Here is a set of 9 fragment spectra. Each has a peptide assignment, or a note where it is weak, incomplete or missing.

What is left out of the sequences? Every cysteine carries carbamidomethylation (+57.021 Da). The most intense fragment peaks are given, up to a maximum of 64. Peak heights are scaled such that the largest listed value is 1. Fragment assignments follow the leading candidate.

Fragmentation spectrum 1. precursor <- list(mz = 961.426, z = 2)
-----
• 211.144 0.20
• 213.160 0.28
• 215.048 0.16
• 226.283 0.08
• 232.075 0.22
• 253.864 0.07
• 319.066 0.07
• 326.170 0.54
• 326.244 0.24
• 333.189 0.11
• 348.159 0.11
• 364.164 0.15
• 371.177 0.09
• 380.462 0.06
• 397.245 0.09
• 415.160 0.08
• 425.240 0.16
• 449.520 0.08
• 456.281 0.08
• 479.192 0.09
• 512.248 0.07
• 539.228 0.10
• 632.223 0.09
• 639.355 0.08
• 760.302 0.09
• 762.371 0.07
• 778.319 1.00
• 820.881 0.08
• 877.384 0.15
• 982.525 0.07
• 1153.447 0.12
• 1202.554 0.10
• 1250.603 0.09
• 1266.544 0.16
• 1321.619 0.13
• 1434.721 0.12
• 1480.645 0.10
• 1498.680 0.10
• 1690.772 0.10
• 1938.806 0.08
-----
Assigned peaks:
* 364.164 = y3
* 479.192 = y4
* 778.319 = y6
* 877.384 = y7
* 1266.544 = y10
* 1480.645 = y12
* 1690.772 = y14
* 232.075 = b2
* 760.302 = y6-H2O
* 1202.554 = y10-CH4SO
* 539.228 = b5-H2O
* 326.170 = internal PLD
* 371.177 = internal CPL
* 415.160 = internal PW(ox)D
* 425.240 = internal PLDV
Proposed peptide: ACPLDVLEM(ox)VPW(ox)DGCK
Certainty: 65%
Not ruled out: ACPLDVLEM(ox)VP(ox)WDGCK - 10%
Too few site-determining ions to place the modification firmly.

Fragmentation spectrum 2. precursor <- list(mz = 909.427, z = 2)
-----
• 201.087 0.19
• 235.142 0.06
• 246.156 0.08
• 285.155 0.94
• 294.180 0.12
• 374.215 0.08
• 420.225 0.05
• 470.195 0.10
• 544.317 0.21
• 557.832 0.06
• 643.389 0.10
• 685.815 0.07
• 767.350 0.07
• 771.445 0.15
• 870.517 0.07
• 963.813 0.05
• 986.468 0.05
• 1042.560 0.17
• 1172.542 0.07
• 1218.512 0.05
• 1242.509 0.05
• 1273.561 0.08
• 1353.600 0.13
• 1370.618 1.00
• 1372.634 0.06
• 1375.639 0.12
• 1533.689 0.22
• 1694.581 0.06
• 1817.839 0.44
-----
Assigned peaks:
* 294.180 = y2
* 1172.542 = y10
* 1273.561 = y11
* 1370.618 = y12
* 685.815 = y12²⁺
* 1533.689 = y13
* 767.350 = y13²⁺
* 285.155 = b3
* 1353.600 = y12-NH3
* 1817.839 = prec
Proposed peptide: GQVYPTGELSNNNQFK, carrying a sodium ion in place of a proton (+21.982 Da) at an undetermined site
Certainty: 40%

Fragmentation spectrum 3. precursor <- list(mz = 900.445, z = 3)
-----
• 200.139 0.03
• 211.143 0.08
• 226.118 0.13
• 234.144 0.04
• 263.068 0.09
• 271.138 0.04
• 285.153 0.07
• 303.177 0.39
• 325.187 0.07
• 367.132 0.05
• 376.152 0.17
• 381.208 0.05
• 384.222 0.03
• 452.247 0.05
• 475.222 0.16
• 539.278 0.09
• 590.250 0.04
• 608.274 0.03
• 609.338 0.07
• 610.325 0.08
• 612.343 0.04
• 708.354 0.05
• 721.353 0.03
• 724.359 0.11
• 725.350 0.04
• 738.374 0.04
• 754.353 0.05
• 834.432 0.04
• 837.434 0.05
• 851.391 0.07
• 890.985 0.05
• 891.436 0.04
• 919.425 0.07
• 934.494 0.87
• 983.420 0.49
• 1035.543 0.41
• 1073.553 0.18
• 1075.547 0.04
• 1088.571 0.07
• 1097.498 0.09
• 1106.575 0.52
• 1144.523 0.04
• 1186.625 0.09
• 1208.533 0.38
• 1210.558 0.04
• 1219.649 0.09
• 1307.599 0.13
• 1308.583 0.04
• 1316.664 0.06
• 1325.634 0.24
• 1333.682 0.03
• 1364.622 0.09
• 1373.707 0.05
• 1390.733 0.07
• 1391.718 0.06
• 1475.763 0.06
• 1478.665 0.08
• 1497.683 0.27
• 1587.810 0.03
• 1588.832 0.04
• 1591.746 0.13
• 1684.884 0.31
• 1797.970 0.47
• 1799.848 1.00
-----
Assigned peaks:
* 234.144 = y2
* 381.208 = y3
* 452.247 = y4
* 539.278 = y5
* 724.359 = y7
* 837.434 = y8
* 934.494 = y9
* 1035.543 = y10
* 1106.575 = y11
* 1219.649 = y12
* 1390.733 = y14
* 263.068 = b2
* 376.152 = b3
* 754.353 = b6
* 983.420 = b9
* 1208.533 = b11
* 1307.599 = b12
* 1364.622 = b13
* 1478.665 = b14
* 1591.746 = b15
* 1088.571 = y11-H2O
* 1316.664 = y13-NH3
* 1373.707 = y14-NH3
* 919.425 = b9-CH4SO
* 211.143 = internal PI
* 226.118 = internal PQ
* 271.138 = internal VGN
* 285.153 = internal QVG
* 325.187 = internal PQV
* 367.132 = internal HGGD
* 384.222 = internal VGNL
Proposed peptide: M(ox)DIIQHGGDPQVGNLATPINASAFSK selected as M+2
Certainty: 99%

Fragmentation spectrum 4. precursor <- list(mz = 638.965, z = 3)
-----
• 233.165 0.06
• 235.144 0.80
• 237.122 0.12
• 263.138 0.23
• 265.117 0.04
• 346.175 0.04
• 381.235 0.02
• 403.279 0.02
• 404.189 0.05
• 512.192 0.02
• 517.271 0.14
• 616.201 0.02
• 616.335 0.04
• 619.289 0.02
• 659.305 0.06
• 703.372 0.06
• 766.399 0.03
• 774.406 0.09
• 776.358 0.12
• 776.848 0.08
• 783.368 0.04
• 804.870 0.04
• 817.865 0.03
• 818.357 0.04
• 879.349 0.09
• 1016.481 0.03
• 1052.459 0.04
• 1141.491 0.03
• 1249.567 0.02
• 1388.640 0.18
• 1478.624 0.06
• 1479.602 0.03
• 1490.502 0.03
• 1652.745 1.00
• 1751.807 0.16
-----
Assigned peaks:
* 404.189 = y3
* 517.271 = y4
* 616.335 = y5
* 703.372 = y6
* 774.406 = y7
* 659.305 = y12²⁺
* 1388.640 = y13
* 776.358 = y14²⁺
* 1652.745 = y15
* 1751.807 = y16
* 263.138 = b2
* 1141.491 = b10
* 1052.459 = y10-NH3
* 817.865 = y15-H2O²⁺
* 818.357 = y15-NH3²⁺
* 346.175 = b3-H2O
* 235.144 = a2
* 237.122 = internal TY-CO
* 265.117 = internal TY
Proposed peptide: YVTYATFTGDASVLNDR with a sodium ion in place of a proton (+21.982 Da) (unlocalised)
Certainty: 90%

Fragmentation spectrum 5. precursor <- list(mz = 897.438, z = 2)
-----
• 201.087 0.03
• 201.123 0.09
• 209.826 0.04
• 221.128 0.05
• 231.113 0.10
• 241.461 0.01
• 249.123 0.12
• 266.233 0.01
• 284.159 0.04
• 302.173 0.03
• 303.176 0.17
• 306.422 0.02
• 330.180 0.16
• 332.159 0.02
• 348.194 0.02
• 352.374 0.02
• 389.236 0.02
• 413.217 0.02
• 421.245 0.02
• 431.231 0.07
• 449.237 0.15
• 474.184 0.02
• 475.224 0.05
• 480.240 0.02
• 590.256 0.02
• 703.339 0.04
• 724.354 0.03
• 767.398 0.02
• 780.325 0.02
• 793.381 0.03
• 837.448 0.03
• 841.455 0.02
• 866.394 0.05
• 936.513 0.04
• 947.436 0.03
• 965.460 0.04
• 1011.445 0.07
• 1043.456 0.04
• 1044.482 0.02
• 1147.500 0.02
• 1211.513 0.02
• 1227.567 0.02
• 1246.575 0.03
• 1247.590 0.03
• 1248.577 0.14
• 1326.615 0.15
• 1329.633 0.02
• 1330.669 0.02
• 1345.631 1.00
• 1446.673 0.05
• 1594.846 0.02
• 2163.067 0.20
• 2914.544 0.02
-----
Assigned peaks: nothing assigned
Proposed peptide: unknown

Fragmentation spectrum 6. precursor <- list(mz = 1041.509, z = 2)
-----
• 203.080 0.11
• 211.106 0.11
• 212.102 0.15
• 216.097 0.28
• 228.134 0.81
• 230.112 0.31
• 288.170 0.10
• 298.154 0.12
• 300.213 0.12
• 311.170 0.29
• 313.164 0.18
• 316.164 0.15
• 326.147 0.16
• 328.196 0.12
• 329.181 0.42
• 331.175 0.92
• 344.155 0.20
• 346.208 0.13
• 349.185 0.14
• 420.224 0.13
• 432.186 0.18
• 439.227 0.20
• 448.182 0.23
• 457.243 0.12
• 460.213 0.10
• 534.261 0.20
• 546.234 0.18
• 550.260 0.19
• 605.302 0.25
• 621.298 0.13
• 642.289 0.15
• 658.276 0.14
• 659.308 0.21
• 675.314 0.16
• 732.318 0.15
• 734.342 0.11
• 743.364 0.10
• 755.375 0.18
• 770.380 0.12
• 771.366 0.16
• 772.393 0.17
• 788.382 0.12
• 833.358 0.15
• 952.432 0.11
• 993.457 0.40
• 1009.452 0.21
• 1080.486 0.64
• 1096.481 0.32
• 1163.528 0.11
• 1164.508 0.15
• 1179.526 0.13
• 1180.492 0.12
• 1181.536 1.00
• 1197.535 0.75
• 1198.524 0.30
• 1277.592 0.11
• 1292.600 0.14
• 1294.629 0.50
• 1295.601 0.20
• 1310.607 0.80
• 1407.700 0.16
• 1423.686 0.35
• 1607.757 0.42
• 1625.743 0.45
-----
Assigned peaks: nothing assigned
Proposed peptide: no reliable match

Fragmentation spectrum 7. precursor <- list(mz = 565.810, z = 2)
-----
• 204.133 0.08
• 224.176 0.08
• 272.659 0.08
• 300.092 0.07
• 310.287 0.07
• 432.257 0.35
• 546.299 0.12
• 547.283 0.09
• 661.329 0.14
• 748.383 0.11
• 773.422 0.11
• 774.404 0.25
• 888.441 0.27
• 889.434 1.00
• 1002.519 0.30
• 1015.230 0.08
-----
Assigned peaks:
* 432.257 = y4
* 547.283 = y5
* 661.329 = y6
* 774.404 = y7
* 889.434 = y8
* 1002.519 = y9
* 224.176 = b2-H2O
Proposed peptide: KIDLNN(deam)ASVR
Certainty: 80%
Not ruled out: KIDLN(deam)NASVR - 15%
Too few site-determining ions to place the modification firmly.

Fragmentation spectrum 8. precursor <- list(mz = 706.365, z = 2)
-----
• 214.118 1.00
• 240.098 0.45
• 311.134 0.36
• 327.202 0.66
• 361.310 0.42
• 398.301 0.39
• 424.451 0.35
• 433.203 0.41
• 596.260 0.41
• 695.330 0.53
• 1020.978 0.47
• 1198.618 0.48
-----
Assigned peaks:
* 433.203 = y4
* 596.260 = y5
* 695.330 = y6
* 1198.618 = y10
* 214.118 = b2
* 327.202 = b3
Proposed peptide: NVLYQVVYNN(deam)GK
Certainty: 70%
Not ruled out: NVLYQVVYN(deam)NGK - 15%
Too few site-determining ions to place the modification firmly.

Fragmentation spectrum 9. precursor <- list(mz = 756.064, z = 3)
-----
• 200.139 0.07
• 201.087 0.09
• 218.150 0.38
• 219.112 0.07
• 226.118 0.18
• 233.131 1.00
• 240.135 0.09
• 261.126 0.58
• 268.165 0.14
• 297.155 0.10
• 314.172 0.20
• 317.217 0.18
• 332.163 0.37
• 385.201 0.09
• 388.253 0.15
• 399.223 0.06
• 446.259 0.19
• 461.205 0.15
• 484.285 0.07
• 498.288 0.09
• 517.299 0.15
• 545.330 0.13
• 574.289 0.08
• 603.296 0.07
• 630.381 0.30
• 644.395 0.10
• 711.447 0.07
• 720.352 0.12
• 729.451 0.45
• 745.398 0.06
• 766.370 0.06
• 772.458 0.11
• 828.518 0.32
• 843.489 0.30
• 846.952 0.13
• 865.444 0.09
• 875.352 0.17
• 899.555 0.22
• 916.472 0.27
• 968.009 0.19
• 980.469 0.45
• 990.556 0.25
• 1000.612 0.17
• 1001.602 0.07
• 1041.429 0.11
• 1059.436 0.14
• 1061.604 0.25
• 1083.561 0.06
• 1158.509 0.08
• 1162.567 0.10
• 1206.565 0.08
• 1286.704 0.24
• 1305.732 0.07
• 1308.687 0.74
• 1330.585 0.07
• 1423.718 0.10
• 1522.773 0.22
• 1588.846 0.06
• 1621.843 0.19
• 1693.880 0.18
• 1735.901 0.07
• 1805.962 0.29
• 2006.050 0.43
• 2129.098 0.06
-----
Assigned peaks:
* 218.150 = y2
* 317.217 = y3
* 446.259 = y4
* 545.330 = y5
* 644.395 = y6
* 772.458 = y7
* 843.489 = y8
* 990.556 = y9
* 1061.604 = y10
* 1286.704 = y12
* 1522.773 = y14
* 1621.843 = y15
* 846.952 = y16²⁺
* 1805.962 = y17
* 968.009 = y18²⁺
* 2006.050 = y19
* 261.126 = b2
* 332.163 = b3
* 461.205 = b4
* 574.289 = b5
* 980.469 = b9
* 200.139 = y2-H2O
* 268.165 = b3-CH4SO
* 916.472 = b9-CH4SO
* 233.131 = a2
* 201.087 = internal AE
* 219.112 = internal AF
* 226.118 = internal PQ
* 297.155 = internal PQA
* 314.172 = internal LAE
* 399.223 = internal VEVA
Proposed peptide: M(ox)LAELAVVDPQAFAQVVEVAK with a sodium ion in place of a proton (+21.982 Da) (unlocalised)
Certainty: 90%

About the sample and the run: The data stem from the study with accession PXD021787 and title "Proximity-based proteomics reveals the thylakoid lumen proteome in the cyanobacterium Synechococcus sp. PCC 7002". Organisms in this study: Synechococcus sp. and Picosynechococcus sp. PCC 7002. APEX2 proximity labelling was used to map the thylakoid lumen proteome of the cyanobacterium Synechococcus sp. PCC 7002. Biotinylated proteins from cells expressing lumen-targeted PsbU-APEX2 were compared with those from cells expressing cytoplasmic GFP-APEX2 (two independent samples each) by label-free proteomics. Proteins were cut into peptides with trypsin. Data were collected on Q Exactive HF-X. These are deconvoluted peaks, so an ion of higher charge, the precursor included, can appear at its 1+ m/z.